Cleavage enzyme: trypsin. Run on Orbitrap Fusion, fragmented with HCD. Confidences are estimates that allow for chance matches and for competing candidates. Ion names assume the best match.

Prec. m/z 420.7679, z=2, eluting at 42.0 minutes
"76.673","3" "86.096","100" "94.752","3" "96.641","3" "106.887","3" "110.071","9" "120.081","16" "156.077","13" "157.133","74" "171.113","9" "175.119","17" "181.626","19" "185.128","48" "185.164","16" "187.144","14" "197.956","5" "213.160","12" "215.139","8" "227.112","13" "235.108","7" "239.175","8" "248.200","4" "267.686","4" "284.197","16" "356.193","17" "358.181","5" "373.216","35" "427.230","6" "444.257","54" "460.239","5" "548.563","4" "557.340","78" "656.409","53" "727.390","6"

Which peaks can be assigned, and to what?
- imm L/I, 86.096
- a2, 157.133
- y1, 175.119
- b2, 185.128
- internal LV-CO, 185.164
- internal LV, 213.160
- b3, 284.197
- y3-NH3, 356.193
- y3, 373.216
- y4-NH3, 427.230
- y4, 444.257
- y5, 557.340
- y6, 656.409

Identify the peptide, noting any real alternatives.
1. ALVLAPTR - 99%

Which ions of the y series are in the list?
y1, y3, y4, y5 and y6.

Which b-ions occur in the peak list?
b2 and b3.